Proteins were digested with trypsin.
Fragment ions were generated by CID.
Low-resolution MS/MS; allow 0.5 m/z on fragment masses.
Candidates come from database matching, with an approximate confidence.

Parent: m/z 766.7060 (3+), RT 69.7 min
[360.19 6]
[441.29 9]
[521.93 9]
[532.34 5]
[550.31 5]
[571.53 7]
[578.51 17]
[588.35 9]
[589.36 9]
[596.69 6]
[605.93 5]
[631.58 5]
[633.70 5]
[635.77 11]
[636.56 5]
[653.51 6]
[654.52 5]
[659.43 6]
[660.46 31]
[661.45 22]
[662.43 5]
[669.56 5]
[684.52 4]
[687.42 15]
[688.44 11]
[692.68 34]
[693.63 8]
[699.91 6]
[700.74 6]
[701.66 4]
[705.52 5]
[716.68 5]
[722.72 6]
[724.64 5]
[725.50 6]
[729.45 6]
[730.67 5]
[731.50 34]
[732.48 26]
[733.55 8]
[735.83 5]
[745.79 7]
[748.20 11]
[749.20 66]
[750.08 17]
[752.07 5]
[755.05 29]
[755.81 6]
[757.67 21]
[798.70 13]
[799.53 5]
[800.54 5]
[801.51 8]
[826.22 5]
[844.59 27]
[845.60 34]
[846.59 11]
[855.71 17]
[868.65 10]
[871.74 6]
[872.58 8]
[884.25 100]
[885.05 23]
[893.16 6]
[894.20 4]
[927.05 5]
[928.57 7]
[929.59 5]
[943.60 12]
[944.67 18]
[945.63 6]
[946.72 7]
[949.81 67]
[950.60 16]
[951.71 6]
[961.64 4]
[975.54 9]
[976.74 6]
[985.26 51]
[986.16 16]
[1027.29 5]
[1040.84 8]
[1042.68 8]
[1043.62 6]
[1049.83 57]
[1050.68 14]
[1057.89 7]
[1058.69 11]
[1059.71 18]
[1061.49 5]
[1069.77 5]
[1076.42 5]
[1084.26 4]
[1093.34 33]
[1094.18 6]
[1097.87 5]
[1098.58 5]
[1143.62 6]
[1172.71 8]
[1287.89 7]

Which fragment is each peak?
521.93 [y8 2+], 550.31 [y4], 578.51 [y9 2+], 635.77 [y10 2+], 687.42 [y5], 692.68 [y11 2+], 749.20 [y12 2+], 798.70 [y13 2+], 855.71 [y14 2+], 884.25 [y15 2+], 949.81 [y16 2+], 985.26 [y17 2+], 1042.68 [y8], 1043.62 [y8 13C], 1049.83 [y18 2+], 1093.34 [y19 2+], 1143.62 [b11]

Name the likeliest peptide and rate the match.
ISEAMGNVLLDLPEEHPYDR, very strong, 99%

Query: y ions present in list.
y4, y5, y8, y9, y10, y11, y12, y13, y14, y15, y16, y17, y18 and y19.

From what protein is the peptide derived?
Glycosyltransferase involved in cell wall bisynthesis (SAMN02745229_01339, A0A1M5XWH5, Butyrivibrio fibrisolvens), residues 416 to 435.

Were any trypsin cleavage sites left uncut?
Missed cleavages: none.

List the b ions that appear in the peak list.
b11.